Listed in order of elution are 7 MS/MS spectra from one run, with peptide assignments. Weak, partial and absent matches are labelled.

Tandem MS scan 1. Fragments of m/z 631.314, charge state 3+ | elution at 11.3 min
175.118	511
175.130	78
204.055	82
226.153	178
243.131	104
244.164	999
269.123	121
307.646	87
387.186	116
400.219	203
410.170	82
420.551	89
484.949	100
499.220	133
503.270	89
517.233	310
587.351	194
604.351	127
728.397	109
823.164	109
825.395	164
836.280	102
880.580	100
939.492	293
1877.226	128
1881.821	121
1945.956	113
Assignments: 175.118 -> y1, 728.397 -> y7, 939.492 -> y9, 517.233 -> b5, 307.646 -> b6(2+), 499.220 -> b5-H2O, 269.123 -> int. PNG, 400.219 -> int. EAAK
Match: RADSSPPNQPNGPEAAKR, fairly confident, 90%
Protein: Putative ATPase, AAA family (NITMOv2_0800, A0A0K2G8G9)
Order taken from the database: R1-S5, P7-Q9, P10-N11, G12-K17

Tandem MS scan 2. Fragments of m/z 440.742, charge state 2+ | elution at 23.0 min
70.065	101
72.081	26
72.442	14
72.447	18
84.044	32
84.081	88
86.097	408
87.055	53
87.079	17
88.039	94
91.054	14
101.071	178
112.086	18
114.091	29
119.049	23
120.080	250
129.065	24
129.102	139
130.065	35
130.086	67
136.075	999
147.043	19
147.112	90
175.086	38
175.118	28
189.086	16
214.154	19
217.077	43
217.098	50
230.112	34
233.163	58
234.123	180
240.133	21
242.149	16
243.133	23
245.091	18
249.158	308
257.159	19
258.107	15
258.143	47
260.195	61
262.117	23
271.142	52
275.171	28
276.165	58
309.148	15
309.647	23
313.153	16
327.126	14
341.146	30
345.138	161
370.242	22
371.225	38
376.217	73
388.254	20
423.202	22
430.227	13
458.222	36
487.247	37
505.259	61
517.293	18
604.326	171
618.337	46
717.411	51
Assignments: 147.112 -> y1, 260.195 -> y2, 388.254 -> y3, 517.293 -> y4, 604.326 -> y5, 717.411 -> y6, 129.102 -> y1-H2O, 130.086 -> y1-NH3, 370.242 -> y3-H2O, 371.225 -> y3-NH3, 249.158 -> a2, 214.154 -> int. QI-CO, 230.112 -> int. EQ-CO, 242.149 -> int. QI, 258.107 -> int. EQ, 327.126 -> int. SEQ-H2O, 345.138 -> int. SEQ, 458.222 -> int. LSEQ, 84.044 -> imm(E-H2O), 84.081 -> imm(K-NH3), 86.097 -> imm(L/I), 101.071 -> imm(Q), 136.075 -> imm(Y)
Match: YLSEQIK, fairly confident, 90%
Protein: Bacterioferritin (bfrA, A0A0K2G9N6)
Order taken from the database: none

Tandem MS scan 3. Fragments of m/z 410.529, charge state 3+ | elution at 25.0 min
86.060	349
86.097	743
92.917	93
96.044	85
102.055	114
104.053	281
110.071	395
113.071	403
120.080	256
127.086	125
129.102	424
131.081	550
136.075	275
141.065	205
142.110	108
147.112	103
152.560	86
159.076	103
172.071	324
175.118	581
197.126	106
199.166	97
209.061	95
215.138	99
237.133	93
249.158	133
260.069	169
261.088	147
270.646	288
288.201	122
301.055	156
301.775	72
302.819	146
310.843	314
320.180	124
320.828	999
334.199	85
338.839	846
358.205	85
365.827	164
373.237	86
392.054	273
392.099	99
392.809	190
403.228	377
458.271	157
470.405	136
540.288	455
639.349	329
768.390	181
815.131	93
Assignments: none made
Match: no confident match

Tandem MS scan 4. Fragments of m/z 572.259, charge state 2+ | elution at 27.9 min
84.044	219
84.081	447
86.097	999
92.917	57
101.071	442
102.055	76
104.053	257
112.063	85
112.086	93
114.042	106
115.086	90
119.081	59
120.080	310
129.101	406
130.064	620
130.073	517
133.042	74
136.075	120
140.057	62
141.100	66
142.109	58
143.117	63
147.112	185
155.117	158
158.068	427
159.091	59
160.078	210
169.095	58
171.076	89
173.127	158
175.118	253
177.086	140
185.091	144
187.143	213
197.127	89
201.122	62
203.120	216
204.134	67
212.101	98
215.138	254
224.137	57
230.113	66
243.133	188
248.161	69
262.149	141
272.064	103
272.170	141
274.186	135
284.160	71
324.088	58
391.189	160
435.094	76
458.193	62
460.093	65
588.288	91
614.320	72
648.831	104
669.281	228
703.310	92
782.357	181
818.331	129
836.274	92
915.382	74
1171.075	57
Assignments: none made
Match: unknown

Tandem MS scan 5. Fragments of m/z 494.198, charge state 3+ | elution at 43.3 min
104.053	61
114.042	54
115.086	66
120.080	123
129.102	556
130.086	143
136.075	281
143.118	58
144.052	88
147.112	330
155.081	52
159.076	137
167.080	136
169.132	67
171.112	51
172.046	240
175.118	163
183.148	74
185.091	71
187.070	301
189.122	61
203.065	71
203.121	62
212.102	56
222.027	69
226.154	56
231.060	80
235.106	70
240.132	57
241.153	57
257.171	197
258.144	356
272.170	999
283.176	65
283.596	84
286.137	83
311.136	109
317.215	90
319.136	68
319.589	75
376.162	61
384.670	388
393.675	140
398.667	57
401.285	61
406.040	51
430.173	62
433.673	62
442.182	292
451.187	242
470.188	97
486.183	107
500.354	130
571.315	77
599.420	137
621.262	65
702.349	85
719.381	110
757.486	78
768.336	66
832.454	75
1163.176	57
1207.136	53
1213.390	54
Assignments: none made
Match: no confident match

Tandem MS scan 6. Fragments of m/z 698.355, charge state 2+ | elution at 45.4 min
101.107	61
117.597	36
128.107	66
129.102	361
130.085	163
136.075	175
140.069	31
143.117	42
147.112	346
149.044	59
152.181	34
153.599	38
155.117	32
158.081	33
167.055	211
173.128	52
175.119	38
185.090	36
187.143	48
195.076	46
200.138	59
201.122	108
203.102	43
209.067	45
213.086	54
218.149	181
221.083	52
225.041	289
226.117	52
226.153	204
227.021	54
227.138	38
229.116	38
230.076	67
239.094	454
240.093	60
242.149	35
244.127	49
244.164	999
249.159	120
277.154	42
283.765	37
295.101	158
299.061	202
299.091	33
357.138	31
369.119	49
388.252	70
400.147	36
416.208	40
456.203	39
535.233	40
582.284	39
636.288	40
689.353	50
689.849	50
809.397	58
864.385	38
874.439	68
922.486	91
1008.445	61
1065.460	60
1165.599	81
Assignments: none made
Match: unassigned

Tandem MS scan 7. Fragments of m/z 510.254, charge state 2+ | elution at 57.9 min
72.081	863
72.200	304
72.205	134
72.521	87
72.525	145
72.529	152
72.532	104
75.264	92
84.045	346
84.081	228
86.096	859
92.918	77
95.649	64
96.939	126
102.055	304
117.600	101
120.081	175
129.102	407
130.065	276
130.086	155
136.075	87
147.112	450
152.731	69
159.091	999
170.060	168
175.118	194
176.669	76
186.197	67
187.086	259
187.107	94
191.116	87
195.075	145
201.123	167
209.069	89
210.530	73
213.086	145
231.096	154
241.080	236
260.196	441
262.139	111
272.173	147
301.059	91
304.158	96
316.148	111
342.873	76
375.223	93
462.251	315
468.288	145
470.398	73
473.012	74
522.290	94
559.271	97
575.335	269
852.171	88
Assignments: 147.112 -> y1, 260.196 -> y2, 375.223 -> y3, 462.251 -> y4, 575.335 -> y5, 129.102 -> y1-H2O, 130.086 -> y1-NH3, 241.080 -> b2-H2O, 102.055 -> a1, 231.096 -> a2, 316.148 -> int. LSD, 84.045 -> imm(E-H2O), 84.081 -> imm(K-NH3), 86.096 -> imm(L/I), 159.091 -> imm(W)
Match: EEWLSDLK, fairly confident, 90%
Protein: DUF3501 domain-containing protein (NITMOv2_4339, A0A0K2GIE2)
Order taken from the database: E1-W3

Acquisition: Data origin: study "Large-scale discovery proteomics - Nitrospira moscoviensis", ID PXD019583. The sample was sourced from Nitrospira moscoviensis. Recorded for this sample: run type: fraction series; strain: M-1; genome: NZ_CP011801.1; material: cells; medium: NOB mineral salts medium with nitrite; setting: membrane bioreactor, steady state; extract: soluble protein fraction, high pH reversed-phase fractionated; fraction: high pH fraction 2. The proteins underwent trypsin digestion. The spectra were recorded on Q Exactive.